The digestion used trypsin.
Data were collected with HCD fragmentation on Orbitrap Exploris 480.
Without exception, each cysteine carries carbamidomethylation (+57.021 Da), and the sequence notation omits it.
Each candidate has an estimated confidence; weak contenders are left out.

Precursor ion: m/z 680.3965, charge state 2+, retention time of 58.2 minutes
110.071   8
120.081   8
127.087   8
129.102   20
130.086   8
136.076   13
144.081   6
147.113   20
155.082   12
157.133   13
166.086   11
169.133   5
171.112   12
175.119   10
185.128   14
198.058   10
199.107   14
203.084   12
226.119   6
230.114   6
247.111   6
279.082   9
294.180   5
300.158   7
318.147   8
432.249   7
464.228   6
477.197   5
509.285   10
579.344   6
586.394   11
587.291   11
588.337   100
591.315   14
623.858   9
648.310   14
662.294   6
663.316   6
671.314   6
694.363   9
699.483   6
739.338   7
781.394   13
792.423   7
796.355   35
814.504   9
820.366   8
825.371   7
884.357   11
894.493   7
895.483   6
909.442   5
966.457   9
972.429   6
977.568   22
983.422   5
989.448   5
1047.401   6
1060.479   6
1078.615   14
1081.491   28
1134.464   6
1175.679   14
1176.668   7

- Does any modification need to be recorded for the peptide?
  None.

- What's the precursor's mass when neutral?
  1358.778 Da; that is (m/z − 1.00728) times 2.

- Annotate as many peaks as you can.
  y1: 147.113
y5: 586.394
y6: 699.483
y7: 814.504
y8: 977.568
y9: 1078.615
y10: 1175.679
y10++: 588.337
y11++: 623.858
b2: 185.128
y1-H2O: 129.102
y1-NH3: 130.086
a2: 157.133
int(PTYD): 477.197
imm(Y): 136.076

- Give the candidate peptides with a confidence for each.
  LAPTYDLPLTKK
Probability correct: 99%
Further peaks fit a co-eluting peptide: VM[Oxidation]AVEPTDSPVLSGGAPGAHK, charge 3, m/z 679.34; its peaks: b2 247.111, b3 318.147, y5 509.285, y8 694.363, y9 781.394